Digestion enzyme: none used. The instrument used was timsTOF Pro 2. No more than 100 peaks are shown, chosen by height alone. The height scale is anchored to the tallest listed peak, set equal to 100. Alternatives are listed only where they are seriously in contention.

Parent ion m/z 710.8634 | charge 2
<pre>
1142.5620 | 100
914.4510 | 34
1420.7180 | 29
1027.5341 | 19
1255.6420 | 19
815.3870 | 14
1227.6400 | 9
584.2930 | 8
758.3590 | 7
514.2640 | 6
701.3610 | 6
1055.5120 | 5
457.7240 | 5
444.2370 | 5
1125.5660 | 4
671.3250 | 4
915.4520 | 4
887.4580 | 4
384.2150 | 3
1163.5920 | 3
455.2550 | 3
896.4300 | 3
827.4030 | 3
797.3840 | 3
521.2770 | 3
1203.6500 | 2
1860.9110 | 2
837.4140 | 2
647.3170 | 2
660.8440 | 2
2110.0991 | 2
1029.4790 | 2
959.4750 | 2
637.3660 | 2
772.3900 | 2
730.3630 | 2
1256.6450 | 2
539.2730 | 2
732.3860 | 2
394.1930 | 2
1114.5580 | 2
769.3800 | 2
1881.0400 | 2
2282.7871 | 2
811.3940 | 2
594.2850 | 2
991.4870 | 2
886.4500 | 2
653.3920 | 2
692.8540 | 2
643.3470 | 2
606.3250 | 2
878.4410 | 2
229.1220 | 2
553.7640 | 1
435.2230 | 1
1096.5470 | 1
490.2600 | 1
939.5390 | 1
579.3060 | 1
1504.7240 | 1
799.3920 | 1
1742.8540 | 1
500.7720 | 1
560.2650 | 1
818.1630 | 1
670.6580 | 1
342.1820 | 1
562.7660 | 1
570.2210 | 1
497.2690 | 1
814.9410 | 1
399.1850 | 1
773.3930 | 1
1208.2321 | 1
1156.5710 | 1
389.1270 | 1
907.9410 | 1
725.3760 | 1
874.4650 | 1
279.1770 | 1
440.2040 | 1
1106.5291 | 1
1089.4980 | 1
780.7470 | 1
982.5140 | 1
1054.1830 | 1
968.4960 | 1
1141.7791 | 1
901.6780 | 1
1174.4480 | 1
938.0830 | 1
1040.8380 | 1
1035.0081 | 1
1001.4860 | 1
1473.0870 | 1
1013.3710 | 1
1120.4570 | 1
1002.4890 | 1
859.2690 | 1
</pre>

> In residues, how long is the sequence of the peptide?
A total of 14 residues.

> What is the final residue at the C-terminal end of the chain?
F, phenylalanine.

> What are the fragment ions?
| m/z | ion |
|---|---|
| 279.1770 | y2+ |
| 384.2150 | b4+ |
| 394.1930 | y3+ |
| 399.1850 | b9-H2O++ |
| 455.2550 | b5+ |
| 457.7240 | b10++ |
| 497.2690 | internal PAKAE |
| 514.2640 | b11++ |
| 562.7660 | b12-H2O++ |
| 584.2930 | b6+ |
| 606.3250 | y5+ |
| 671.3250 | b7+ |
| 730.3630 | a8+ |
| 732.3860 | y7-H2O+ |
| 758.3590 | b8+ |
| 797.3840 | b9-H2O+ |
| 815.3870 | b9+ |
| 837.4140 | y8+ |
| 886.4500 | a10+ |
| 896.4300 | b10-H2O+ |
| 914.4510 | b10+ |
| 915.4520 | b10+ isotope |
| 1027.5341 | b11+ |
| 1114.5580 | a12+ |
| 1125.5660 | b12-NH3+ |
| 1142.5620 | b12+ |
| 1227.6400 | a13+ |
| 1255.6420 | b13+ |
| 1256.6450 | b13+ isotope |
| 1420.7180 | parent+ |

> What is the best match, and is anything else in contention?
  SPAKAESSGVIDLF	firm, 99%

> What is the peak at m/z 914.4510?
The annotation at m/z 914.4510 is b10+, which stands for the first 10 residues (SPAKAESSGV), charge 1+.

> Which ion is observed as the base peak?
mz=1142.5620; ion=b12+; description=the first 12 residues (SPAKAESSGVID), charge 1+

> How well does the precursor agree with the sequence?
m/z calculated: 710.8696. Resulting error: -8.7 ppm.